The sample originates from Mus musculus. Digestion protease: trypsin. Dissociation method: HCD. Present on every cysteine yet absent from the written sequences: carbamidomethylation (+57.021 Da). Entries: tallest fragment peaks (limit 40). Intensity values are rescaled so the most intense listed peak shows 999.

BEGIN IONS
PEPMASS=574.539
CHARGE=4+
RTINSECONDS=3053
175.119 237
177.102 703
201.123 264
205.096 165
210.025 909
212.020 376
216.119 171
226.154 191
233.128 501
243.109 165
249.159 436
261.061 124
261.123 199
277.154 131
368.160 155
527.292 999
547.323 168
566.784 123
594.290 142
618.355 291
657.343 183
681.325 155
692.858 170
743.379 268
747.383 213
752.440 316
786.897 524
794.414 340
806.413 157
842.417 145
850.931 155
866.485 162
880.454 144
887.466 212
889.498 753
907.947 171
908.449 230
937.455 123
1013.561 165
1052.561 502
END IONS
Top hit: GFYLNQSTAYHFNPKPASPR (99%)
Mods: none
Chemical formula: C106H151N29O29
Bond coverage: 13 of 19
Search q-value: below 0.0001
Protein: Clustered mitochondria protein homolog (Cluh, Q5SW19)
Taxon: Mus musculus
Precursor neutral mass: 2294.127 Da
Order taken from the database: G1-F2, Y10-H11, P14-K15, P16-P19
Annotation: 175.12 -> y1; 177.10 -> a2; 205.10 -> b2; 368.16 -> b3; 527.29 -> y5; 657.34 -> y11^2+; 692.86 -> y12^2+; 743.38 -> y13^2+; 752.44 -> y7; 786.90 -> y14^2+; 842.42 -> y15-NH3^2+; 850.93 -> y15^2+; 866.49 -> y8; 907.95 -> y16^2+; 908.45 -> y16^2+ isotope; 1013.56 -> y9